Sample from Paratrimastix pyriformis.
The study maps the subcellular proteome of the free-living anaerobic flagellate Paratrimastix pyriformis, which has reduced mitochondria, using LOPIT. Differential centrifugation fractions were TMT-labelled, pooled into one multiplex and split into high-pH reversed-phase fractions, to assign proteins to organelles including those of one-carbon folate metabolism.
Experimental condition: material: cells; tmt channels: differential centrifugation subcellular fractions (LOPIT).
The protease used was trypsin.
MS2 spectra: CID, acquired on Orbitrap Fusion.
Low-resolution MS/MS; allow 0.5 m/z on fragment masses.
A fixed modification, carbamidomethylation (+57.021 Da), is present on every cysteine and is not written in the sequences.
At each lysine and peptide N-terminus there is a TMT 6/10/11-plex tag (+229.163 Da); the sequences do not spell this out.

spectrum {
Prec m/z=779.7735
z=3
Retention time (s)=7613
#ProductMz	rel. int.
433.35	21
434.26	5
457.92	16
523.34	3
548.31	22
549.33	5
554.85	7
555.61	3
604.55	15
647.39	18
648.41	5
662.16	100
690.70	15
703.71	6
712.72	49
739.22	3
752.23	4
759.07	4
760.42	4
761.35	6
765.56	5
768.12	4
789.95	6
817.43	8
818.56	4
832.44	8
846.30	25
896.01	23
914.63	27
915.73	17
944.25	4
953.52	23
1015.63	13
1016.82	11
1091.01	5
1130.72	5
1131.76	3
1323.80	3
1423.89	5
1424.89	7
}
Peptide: RFPMVTFVDTPGLVDGK (99%)
Modifications: only the fixed ones; Monoisotopic mass: 2336.2968 Da; From protein: G domain-containing protein (PAPYR_382, A0ABQ8UYD6); Protein's organism: Paratrimastix pyriformis; Residues whose order the peaks leave open: R1-M4, V5-F7, G16-K17
Fragment annotation: {"433.35": "y2", "434.26": "y2 iso1", "457.92": "y7 2+", "548.31": "y3", "549.33": "y3 iso1", "554.85": "b7 2+", "604.55": "b8 2+", "647.39": "y4", "648.41": "y4 iso1", "662.16": "b9 2+", "712.72": "b10 2+", "760.42": "y5", "761.35": "b4", "817.43": "y6", "818.56": "y6 iso1", "846.30": "b13 2+", "914.63": "y7", "915.73": "y7 iso1", "1015.63": "y8", "1130.72": "y9", "1131.76": "y9 iso1", "1423.89": "b10"}